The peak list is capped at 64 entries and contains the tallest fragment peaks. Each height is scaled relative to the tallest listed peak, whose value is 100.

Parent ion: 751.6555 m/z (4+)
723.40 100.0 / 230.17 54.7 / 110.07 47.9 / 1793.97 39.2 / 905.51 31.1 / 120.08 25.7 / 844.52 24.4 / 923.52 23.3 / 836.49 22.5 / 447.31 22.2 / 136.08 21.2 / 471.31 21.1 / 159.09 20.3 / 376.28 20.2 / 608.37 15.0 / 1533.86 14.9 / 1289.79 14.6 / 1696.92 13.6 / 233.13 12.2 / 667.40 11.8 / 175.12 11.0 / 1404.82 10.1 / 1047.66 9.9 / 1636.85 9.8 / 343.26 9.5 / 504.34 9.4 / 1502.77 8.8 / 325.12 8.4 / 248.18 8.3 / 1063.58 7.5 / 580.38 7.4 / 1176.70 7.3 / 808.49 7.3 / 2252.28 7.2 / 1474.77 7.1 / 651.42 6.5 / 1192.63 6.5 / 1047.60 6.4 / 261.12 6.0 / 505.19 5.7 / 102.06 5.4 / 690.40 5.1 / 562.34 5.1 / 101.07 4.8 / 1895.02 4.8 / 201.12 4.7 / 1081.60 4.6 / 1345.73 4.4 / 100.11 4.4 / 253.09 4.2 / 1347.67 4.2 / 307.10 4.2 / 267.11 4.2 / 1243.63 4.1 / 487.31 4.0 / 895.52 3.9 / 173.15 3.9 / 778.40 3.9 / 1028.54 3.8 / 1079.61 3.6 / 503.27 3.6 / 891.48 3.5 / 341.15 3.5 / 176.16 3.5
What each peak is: 101.07 -> imm. Q, 102.06 -> imm. E, 110.07 -> imm. H, 136.08 -> imm. Y, 159.09 -> imm. W, 201.12 -> internal LS, 230.17 -> tag ion, 233.13 -> internal PY-CO, 253.09 -> internal HD, 261.12 -> internal PY, 343.26 -> b1, 376.28 -> y1, 447.31 -> y2, 471.31 -> b2, 487.31 -> internal EK(tmt), 505.19 -> internal PYED, 562.34 -> y3, 580.38 -> a3, 608.37 -> b3, 690.40 -> y4, 723.40 -> b4, 808.49 -> a5, 836.49 -> b5, 895.52 -> a6, 905.51 -> b6-H2O, 923.52 -> b6, 1047.66 -> y5, 1176.70 -> y6, 1192.63 -> b8-H2O, 1289.79 -> y7, 1404.82 -> y8, 1533.86 -> y9, 1696.92 -> y10, 1793.97 -> y11, 1895.02 -> y12
Peptide matches:
#1 (tmt)-LQHDLSWTPYEDIEK(tmt)QDAK(tmt) (99%)
Elemental formula: C127[13C]12H214N29[15N]3O41
Monoisotopic mass: 3002.5958 Da
Mass error: -1.0 ppm
Intensity explained: 74%
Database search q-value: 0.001
Organism: Homo sapiens
Measured neutral mass: 3002.593 Da
Stretches of unproven order: none

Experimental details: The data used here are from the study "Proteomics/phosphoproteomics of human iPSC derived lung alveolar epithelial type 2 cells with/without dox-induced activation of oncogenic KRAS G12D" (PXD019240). The sample comes from Homo sapiens. Experimental condition: strain: iPSC line with NKX2-1 GFP and SFTPC tdTomato reporters; material: iPSC-derived alveolar epithelial type 2 cells; genotype: doxycycline-inducible KRAS G12D in AAVS1; extract: whole proteome; tmt mix: doxycycline vs vehicle. Protease: trypsin. Which instrument? Q Exactive HF-X. These are deconvoluted peaks, so an ion of higher charge, the precursor included, can appear at its 1+ m/z.